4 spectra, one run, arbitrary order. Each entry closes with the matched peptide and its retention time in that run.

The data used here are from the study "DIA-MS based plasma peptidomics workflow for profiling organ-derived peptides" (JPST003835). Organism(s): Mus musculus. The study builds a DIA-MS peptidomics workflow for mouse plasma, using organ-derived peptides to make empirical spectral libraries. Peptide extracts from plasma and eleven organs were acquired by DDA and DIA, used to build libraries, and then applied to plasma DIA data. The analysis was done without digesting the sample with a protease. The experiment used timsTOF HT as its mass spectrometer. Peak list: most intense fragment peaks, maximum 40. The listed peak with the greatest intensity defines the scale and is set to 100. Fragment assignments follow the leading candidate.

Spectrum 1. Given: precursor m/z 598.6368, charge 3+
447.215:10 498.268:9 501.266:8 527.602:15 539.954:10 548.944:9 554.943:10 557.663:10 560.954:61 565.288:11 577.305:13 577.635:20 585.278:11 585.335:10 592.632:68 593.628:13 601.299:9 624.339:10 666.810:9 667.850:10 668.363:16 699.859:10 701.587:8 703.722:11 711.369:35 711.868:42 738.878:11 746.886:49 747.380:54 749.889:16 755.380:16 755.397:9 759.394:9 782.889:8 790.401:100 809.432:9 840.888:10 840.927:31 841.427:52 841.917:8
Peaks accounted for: 447.215 [b9-H2O++] | 560.954 [y15+++] | 577.305 [precursor-CH4SO+++] | 577.635 [precursor-CH4SO+++ M+1] | 585.278 [y4] | 592.632 [precursor-H2O+++] | 624.339 [y10++] | 667.850 [y11++] | 711.369 [y12++] | 711.868 [y12++ M+1] | 746.886 [y13++] | 755.380 [y6] | 790.401 [y14++] | 840.927 [y15++] | 841.427 [y15++ M+1]
Assignment: (+42.01)-ATSASSHLNKGIKQM(+15.99)Y, 0.99
tR = 13.7 min

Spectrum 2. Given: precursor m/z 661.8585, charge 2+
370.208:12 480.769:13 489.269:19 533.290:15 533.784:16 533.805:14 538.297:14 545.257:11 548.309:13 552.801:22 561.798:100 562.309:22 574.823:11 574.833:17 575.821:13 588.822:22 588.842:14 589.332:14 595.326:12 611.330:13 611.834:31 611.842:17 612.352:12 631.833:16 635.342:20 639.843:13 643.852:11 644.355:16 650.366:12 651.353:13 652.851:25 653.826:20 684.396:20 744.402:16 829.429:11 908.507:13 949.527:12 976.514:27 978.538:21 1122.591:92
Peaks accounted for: 480.769 [y8-H2O++] | 533.290 [y9++] | 545.257 [b6] | 561.798 [y10++] | 588.822 [b11++] | 611.330 [y11++] | 650.366 [y5] | 652.851 [precursor-H2O++] | 978.538 [y8] | 1122.591 [y10]
Assignment: TVGSAEKRAYLQ, 0.99
tR = 9.5 min

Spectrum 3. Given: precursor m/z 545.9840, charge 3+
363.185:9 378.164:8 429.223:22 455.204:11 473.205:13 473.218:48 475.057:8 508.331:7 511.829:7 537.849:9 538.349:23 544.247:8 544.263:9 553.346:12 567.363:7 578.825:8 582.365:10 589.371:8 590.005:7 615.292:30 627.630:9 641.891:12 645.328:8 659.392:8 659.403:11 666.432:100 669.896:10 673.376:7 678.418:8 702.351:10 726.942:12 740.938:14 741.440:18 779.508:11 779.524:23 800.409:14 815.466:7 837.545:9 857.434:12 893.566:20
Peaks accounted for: 429.223 [y9++] | 455.204 [y4-H2O] | 473.218 [y4] | 537.849 [b11-H2O++] | 544.247 [y5] | 553.346 [b5] | 567.363 [internal PRTVI] | 582.365 [b12++] | 615.292 [y6] | 659.403 [b14++] | 666.432 [b6] | 740.938 [b15++] | 741.440 [b15++ M+1] | 779.508 [b7] | 800.409 [y8] | 857.434 [y9] | 893.566 [b9]
Assignment: VPRTVIIGGKAAPGYH, 0.99
tR = 17.0 min

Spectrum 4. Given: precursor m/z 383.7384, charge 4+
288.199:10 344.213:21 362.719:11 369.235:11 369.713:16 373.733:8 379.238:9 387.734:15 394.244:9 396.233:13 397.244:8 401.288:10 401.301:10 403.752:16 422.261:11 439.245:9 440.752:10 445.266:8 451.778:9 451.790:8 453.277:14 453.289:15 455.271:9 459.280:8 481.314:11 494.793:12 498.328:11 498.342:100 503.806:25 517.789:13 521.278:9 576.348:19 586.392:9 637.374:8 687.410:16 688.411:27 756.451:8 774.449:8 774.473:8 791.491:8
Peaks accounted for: 288.199 [y2] | 344.213 [b6++] | 379.238 [precursor-H2O++++] | 387.734 [b7++] | 401.288 [y3] | 453.277 [b12+++] | 481.314 [y4-NH3] | 498.342 [y4] | 687.410 [b6] | 756.451 [b7-H2O] | 774.449 [b7]
Assignment: TVRTTKSFLPLLR, 0.99
tR = 29.6 min